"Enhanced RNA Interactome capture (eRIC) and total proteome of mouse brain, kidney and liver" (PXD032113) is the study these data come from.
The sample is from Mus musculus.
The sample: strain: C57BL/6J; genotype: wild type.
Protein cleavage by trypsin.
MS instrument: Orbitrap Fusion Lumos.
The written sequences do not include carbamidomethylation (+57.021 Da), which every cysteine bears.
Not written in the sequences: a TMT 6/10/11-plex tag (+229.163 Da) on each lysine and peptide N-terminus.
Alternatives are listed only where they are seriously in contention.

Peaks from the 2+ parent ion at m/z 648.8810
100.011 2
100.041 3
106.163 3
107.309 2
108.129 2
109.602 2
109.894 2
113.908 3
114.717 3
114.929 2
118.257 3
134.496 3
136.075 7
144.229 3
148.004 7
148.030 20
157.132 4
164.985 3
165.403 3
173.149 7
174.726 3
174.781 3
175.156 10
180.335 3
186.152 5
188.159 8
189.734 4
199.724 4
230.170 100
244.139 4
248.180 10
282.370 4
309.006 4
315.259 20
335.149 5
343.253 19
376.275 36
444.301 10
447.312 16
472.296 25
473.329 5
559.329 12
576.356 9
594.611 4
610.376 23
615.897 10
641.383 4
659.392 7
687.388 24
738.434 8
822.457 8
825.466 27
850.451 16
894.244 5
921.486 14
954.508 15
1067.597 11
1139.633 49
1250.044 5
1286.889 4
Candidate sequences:
- LESQYAK: firm
Modified residues: only the fixed ones; Chemical formula: C53[13C]8H99N11[15N]2O17; Calculated mass: 1295.7491 Da; Precursor error: -1.3 ppm; Cleavages seen: 6 of 6; Protein: Dystonin (Dst, Q91ZU6); Residues: 680-686; Protein's organism: Mus musculus; Neutral mass: 1295.747 Da; Residues whose order the peaks leave open: none
Peaks accounted for: imm(Y) = 136.075 | whole tag = 230.170 | a1 = 315.259 | b1 = 343.253 | y1 = 376.275 | a2 = 444.301 | y2 = 447.312 | b2 = 472.296 | b3 = 559.329 | y3 = 610.376 | a4 = 659.392 | b4 = 687.388 | y4 = 738.434 | a5 = 822.457 | y5 = 825.466 | b5 = 850.451 | b6 = 921.486 | y6 = 954.508